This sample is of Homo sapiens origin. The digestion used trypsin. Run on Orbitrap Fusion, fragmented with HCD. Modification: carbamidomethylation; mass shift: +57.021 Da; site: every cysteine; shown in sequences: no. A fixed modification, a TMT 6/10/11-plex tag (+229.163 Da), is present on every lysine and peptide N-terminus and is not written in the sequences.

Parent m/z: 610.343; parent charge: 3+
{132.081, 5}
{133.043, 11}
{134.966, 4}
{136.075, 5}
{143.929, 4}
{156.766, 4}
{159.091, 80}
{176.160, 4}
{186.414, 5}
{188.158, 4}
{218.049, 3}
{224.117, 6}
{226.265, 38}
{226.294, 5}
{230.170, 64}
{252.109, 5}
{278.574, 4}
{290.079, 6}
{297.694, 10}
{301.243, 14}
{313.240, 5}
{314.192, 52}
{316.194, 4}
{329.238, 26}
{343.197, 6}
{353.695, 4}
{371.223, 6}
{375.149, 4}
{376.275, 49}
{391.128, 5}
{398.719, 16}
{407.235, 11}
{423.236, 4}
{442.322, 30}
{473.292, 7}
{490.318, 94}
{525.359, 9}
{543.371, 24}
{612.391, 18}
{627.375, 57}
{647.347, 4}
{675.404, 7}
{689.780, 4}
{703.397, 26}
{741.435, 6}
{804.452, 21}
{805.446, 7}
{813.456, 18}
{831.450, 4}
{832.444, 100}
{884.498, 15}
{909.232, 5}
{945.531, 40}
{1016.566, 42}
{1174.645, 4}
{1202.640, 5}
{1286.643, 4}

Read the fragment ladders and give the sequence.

A neutral mass of 1828.007 Da follows from the precursor at m/z 610.343 with charge 3+.

y series, reading in from the C-terminus, initial value water plus a proton (19.018):
y1 376.275: +357.257 = K(+229.16)
y2 490.318: +114.043 = N
y3 627.375: +137.057 = H
y4 813.456: +186.081 = W
y5 884.498: +71.042 = A
y(n) 1286.643: +402.145 = a stretch that the mass alone does not identify
From the final y ion to the whole peptide (MH+): 542.37 = a stretch that the mass alone does not identify

b ladder, starting at 1.007 for a proton, read from the N-terminus:
b1 329.238: +328.231 = V with the terminal +229.16
b2 442.322: +113.084 = L/I
b3 543.371: +101.049 = T
b4 703.397: +160.026 = C(+57.02)
b5 832.444: +129.047 = E
b6 945.531: +113.087 = L/I
b7 1016.566: +71.035 = A
b8 1202.640: +186.074 = W
The whole peptide (MH+ - H2O) lies 608.36 above the last b ion, matching a stretch that the mass alone does not identify

The peptide that matches is VITCEIAWHNK, with a calculated mass of 1828.007 Da. Note that the steps do not separate L from I.

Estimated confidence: 0.99
Peak assignments: imm. C(cam) = 133.04, imm. W = 159.09, whole tag = 230.17, HN internal = 252.11, CE internal = 290.08, a(1) = 301.24, y(3)^2 = 314.19, b(1) = 329.24, y(1) = 376.28, TCE internal = 391.13, y(4)-NH3^2 = 398.72, y(4)^2 = 407.24, b(2) = 442.32, y(2)-NH3 = 473.29, y(2) = 490.32, b(3)-H2O = 525.36, b(3) = 543.37, y(3) = 627.38, a(4) = 675.40, b(4) = 703.40, a(5) = 804.45, y(4) = 813.46, b(5) = 832.44, y(5) = 884.50, b(6) = 945.53, b(7) = 1016.57, a(8) = 1174.65, b(8) = 1202.64, y(8) = 1286.64